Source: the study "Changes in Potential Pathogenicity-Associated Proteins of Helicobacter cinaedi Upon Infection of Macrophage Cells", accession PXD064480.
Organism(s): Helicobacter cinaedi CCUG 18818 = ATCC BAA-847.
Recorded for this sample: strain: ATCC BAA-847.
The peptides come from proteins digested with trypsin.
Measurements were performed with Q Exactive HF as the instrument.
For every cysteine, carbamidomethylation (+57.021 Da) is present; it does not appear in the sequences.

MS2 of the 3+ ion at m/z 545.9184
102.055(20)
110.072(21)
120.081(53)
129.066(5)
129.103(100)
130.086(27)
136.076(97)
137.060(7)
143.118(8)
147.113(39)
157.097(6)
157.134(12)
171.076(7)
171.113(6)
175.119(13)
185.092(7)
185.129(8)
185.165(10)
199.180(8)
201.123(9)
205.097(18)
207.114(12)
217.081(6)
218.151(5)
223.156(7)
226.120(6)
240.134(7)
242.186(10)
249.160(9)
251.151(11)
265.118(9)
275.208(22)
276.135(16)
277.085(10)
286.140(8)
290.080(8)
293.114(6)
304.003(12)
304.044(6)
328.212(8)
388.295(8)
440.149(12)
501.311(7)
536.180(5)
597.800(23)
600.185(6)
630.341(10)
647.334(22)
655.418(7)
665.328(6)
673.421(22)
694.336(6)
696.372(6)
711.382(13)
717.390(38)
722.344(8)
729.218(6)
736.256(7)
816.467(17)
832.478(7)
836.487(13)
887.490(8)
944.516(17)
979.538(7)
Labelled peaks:
102.055  imm E
129.103  y1-H2O
130.086  y1-NH3
136.076  imm Y
147.113  y1
275.208  y2
277.085  b2
286.140  int EGV
328.212  y6-H2O++
388.295  y3
440.149  b3
536.180  b4-CH4SO
600.185  b4
655.418  y6-H2O
673.421  y6
729.218  b5
736.256  b6-CH4SO
836.487  y7
Peptide: M(ox)EYCEAYEGVIKK
Match probability: 99%
Theoretical neutral mass: 1634.7320 Da | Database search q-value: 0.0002 | Organism: Helicobacter cinaedi | Neutral mass: 1634.733 Da | Order not shown by the fragments: M1-E2, E8-V10